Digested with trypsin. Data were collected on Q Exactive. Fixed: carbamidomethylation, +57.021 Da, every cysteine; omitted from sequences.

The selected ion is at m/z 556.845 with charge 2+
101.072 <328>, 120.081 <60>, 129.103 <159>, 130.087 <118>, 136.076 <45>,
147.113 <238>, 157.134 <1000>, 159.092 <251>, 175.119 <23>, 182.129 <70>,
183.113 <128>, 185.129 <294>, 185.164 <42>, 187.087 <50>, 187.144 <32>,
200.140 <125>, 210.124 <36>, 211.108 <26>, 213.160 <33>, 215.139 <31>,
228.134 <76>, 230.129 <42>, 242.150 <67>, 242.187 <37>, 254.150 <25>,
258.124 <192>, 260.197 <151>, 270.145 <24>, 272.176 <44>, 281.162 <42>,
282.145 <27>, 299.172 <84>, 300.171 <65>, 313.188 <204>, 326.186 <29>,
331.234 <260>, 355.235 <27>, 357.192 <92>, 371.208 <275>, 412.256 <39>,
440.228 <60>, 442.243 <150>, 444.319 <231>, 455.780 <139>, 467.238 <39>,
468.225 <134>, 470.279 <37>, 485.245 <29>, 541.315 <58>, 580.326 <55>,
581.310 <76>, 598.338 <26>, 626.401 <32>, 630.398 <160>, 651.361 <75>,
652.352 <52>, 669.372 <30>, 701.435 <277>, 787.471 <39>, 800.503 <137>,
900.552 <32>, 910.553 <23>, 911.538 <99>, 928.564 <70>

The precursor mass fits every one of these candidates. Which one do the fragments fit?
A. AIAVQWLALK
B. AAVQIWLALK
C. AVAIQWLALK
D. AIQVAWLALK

AIQVAWLALK (D). The matched b and y ions number 9 for A, 7 for B, 8 for C and 12 for D.

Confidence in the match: very strong
Ion assignments:
mz,ion
101.072,immonium Q
129.103,y1-H2O
130.087,y1-NH3
147.113,y1
157.134,a2
159.092,immonium W
185.129,b2
200.140,int QV-CO
228.134,int QV
230.129,int AW-CO
242.150,int IQ
242.187,y2-H2O
258.124,int AW
260.197,y2
272.176,int WL-CO
299.172,int QVA
300.171,int WL
313.188,b3
331.234,y3
357.192,int VAW
371.208,int AWL
412.256,b4
442.243,int AWLA
444.319,y4
470.279,int VAWL
630.398,y5
651.361,b6-H2O
652.352,b6-NH3
669.372,b6
701.435,y6
800.503,y7
911.538,y8-NH3
928.564,y8